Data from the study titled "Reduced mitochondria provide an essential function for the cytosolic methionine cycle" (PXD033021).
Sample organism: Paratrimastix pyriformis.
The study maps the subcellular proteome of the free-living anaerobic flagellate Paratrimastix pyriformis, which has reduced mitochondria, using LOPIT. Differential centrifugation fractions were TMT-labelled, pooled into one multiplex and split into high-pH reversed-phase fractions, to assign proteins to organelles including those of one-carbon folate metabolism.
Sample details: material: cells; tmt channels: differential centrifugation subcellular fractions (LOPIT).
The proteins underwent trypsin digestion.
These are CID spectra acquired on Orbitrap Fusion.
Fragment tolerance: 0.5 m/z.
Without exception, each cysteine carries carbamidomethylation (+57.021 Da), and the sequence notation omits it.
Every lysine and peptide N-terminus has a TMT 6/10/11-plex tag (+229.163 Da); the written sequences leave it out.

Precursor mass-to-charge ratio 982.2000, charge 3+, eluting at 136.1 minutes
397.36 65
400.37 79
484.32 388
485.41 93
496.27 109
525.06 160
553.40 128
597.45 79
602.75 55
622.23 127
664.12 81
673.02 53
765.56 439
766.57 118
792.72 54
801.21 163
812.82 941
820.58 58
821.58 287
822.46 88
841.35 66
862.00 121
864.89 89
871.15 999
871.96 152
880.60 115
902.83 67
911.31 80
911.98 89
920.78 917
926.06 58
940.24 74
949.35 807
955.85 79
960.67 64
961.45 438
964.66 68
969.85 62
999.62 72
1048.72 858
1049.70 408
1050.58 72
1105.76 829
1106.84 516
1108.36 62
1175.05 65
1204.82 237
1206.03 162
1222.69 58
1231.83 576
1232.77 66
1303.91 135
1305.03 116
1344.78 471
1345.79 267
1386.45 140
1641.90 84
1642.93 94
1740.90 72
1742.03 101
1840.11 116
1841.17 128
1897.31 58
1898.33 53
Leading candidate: AVGPATDGTDTEPTVVVGPADPALPLVR (0.90)
Mods: only the fixed ones
Chemical formula: C127[13C]4H215N32[15N]O43
Precursor mass error: +0.9 ppm
Explained intensity: 75%
Source protein: Vacuolar protein sorting-associated protein 13C (PAPYR_3398, A0ABQ8UUH1)
Protein's organism: Paratrimastix pyriformis
Interpreted peaks: 400.37 [b2] | 484.32 [y4] | 485.41 [y4 M+1] | 525.06 [y10(2+)] | 553.40 [y11(2+)] | 673.02 [b12(2+)] | 765.56 [y7] | 766.57 [y7 M+1] | 801.21 [y16(2+)] | 812.82 [b15-18(2+)] | 821.58 [b15(2+)] | 862.00 [b16-18(2+)] | 871.15 [b16(2+)] | 880.60 [y8] | 920.78 [b17(2+)] | 940.24 [b18-18(2+)] | 949.35 [b18(2+)] | 964.66 [y19-18(2+)] | 999.62 [b9] | 1048.72 [y10] | 1049.70 [y10 M+1] | 1105.76 [y11] | 1106.84 [y11 M+1] | 1204.82 [y12] | 1303.91 [y13] | 1305.03 [y13 M+1] | 1344.78 [b12] | 1345.79 [b12 M+1] | 1641.90 [b15] | 1642.93 [b15 M+1] | 1740.90 [b16] | 1840.11 [b17] | 1841.17 [b17 M+1]